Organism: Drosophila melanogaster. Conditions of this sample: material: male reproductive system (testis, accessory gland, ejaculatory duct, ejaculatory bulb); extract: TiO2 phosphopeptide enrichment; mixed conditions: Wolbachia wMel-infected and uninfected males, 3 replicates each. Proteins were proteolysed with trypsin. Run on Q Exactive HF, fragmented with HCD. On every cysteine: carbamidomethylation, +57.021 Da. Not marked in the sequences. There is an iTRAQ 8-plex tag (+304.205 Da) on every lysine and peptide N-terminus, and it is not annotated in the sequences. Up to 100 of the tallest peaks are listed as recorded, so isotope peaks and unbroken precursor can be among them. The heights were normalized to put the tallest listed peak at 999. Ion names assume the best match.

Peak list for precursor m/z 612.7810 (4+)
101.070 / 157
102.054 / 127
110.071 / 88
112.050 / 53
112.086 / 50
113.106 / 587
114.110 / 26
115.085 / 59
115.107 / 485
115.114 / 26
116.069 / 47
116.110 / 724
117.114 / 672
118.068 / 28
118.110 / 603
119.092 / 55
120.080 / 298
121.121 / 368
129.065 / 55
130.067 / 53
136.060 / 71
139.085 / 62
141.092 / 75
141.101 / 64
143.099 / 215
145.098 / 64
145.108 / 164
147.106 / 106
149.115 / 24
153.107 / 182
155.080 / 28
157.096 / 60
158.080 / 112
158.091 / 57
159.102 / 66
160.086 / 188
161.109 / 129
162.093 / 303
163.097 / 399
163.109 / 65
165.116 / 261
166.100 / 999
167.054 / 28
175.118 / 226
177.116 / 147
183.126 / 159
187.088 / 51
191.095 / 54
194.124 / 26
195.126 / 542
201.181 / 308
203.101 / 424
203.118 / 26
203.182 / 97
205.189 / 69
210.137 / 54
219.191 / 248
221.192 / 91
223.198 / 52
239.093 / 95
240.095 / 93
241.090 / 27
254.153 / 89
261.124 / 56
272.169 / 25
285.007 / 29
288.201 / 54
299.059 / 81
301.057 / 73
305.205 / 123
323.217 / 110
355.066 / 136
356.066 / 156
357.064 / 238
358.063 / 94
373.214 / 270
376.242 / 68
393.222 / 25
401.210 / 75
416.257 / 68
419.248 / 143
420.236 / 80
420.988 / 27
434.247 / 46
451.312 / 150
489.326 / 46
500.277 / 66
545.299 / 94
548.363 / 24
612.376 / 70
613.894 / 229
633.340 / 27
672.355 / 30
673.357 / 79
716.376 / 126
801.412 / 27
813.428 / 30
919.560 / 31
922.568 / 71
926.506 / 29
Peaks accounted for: 116.110: tag reporter, 117.114: tag reporter, 118.110: tag reporter, 113.106: tag reporter, 115.107: tag reporter, 121.121: tag reporter, 175.118: y1, 101.070: Q immonium, 419.248: b1, 102.054: E immonium, 545.299: y4, 673.357: y5, 401.210: y6^2+, 416.257: y3, 158.091: y1-NH3, 288.201: y2, 112.086: R-NH3 immonium, 801.412: y6, 114.110: tag reporter, 115.114: tag reporter
Interpretation: NFS[+79.9663]EEDREQQQQEQLR
How sure: probable, 90%
Close rivals: none
Mods: phosphorylation on S3; Calculated monoisotopic mass: 2447.1021 Da; Precursor error: -2.9 ppm; Matched intensity: 33%; Bonds covered: 7 of 15; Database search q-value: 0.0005; Source protein: Glutactin (Glt, P33438)